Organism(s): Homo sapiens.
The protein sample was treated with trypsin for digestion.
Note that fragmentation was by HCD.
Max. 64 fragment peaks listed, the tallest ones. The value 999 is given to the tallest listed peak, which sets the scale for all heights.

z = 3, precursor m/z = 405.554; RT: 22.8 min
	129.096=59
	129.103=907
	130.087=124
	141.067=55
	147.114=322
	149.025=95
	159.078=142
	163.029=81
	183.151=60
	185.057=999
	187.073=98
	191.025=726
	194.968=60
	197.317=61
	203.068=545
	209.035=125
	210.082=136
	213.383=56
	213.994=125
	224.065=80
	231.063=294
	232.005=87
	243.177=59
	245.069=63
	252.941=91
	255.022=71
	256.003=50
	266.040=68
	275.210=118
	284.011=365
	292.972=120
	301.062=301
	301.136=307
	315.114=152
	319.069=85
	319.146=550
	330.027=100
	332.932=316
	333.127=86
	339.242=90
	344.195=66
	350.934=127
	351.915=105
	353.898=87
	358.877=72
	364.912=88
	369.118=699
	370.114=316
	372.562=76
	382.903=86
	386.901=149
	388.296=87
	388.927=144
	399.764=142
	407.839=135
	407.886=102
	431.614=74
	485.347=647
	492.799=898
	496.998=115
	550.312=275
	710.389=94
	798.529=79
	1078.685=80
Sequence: DDGENAKPIKK - very high
Elemental formula: C51H87N15O19
Calculated monoisotopic mass: 1213.6303 Da
Explained intensity: 35%
Bonds covered: 7 of 10
From protein: Ribonucleases P/MRP protein subunit POP1 (POP1, Q99575)
Organism: Homo sapiens
Observed mass: 1213.640 Da
Order not shown by the fragments: G3-E4, N5-K7
What each peak is:
147.114,y1
275.210,y2
388.296,y3
485.347,y4
243.177,y4^2
798.529,y7
399.764,y7^2
492.799,y9^2
550.312,y10^2
231.063,b2
129.103,y1-H2O
130.087,y1-NH3
203.068,a2
339.242,internal KPI